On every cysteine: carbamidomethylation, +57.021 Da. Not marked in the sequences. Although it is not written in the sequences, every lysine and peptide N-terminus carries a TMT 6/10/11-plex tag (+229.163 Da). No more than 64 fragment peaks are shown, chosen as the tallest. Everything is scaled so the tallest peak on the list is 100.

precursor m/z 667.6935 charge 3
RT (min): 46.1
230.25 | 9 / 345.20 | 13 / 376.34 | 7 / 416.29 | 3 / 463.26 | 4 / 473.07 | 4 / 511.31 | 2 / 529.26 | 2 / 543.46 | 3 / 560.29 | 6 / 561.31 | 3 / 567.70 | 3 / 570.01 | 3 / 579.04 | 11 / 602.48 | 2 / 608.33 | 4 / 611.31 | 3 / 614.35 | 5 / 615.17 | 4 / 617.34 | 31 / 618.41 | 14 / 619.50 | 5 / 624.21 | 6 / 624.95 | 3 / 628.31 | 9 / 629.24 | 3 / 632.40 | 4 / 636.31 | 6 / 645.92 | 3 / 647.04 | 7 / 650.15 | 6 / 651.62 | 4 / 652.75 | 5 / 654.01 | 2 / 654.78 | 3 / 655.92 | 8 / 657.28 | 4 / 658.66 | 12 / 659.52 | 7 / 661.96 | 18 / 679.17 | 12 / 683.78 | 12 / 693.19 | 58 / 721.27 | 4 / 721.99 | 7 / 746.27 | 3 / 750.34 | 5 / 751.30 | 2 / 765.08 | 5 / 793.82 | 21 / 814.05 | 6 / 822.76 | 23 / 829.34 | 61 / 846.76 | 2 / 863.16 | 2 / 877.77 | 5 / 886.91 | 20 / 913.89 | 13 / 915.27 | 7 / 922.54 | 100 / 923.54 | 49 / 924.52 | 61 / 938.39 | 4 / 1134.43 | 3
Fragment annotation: y1 at 376.34, y2 at 463.26, y3 at 560.29, y4 at 617.34, y7 at 938.39, y9(2+) at 570.01, y13(2+) at 765.08, y14(2+) at 793.82, y15(2+) at 829.34, b1 at 345.20, b2 at 416.29, b4 at 636.31, y12(2+) or b12-18(2+) at 683.78, b5 or b12(2+) at 693.19, p-18(3+) at 661.96, y3 13C at 561.31, y4 13C at 618.41
First choice: DAGYGGISLAVEGPSK and a sodium ion in place of a proton (+21.982 Da), position not fixed by the fragments (probable, 90%)
Protein: Filamin-B (FLNB, O75369)
Organism: Homo sapiens
Measured neutral mass: 2000.059 Da

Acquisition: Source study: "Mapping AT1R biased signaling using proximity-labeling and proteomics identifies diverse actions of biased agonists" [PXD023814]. The sample originates from Homo sapiens. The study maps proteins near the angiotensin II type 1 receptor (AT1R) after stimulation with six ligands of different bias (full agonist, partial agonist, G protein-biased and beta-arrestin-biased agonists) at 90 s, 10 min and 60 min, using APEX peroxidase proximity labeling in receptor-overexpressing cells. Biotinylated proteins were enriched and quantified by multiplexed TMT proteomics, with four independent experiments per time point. Peptides were produced with trypsin as the protease. Which fragmentation method? CID. Fragment tolerance: 0.5 m/z.